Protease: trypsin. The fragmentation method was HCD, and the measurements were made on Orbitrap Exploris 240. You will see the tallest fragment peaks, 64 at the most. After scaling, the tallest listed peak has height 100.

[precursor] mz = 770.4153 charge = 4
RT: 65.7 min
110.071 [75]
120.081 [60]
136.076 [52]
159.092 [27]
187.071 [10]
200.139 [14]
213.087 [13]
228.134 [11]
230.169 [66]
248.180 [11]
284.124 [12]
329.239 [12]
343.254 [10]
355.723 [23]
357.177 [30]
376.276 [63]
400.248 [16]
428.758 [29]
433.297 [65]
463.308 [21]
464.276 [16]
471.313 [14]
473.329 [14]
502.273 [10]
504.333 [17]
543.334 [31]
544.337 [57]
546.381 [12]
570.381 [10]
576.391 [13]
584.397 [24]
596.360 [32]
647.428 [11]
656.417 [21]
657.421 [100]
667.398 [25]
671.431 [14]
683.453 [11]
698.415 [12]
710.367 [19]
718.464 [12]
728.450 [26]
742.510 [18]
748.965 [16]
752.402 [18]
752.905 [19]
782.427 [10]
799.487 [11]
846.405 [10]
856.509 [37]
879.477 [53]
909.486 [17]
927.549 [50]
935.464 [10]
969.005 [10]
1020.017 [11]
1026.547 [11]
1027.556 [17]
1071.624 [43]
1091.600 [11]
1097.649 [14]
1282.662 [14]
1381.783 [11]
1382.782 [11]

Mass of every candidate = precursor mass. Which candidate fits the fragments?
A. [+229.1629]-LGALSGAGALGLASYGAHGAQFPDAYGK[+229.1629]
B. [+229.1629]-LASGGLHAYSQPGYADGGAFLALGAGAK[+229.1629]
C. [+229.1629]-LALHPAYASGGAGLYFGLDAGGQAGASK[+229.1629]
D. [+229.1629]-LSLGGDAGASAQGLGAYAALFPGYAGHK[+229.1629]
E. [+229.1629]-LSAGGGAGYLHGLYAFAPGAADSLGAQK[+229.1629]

A = [+229.1629]-LGALSGAGALGLASYGAHGAQFPDAYGK[+229.1629]. Matches (b and y ions) = 19 for A, 4 for B, 3 for C, 3 for D and 3 for E.

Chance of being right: 99%
Peak labels:
mz,ion
376.28,y1
433.30,y2
596.36,y3
667.40,y4
782.43,y5
879.48,y6
1026.55,y7
1282.66,y10
710.37,y11^2
1020.02,y18^2
343.25,b1
471.31,b3
584.40,b4
671.43,b5
728.45,b6
799.49,b7
856.51,b8
927.55,b9
1097.65,b11
187.07,internal DA
213.09,internal PD
284.12,internal PDA
110.07,Imm-H
120.08,Imm-F
136.08,Imm-Y
230.17,cleaved tag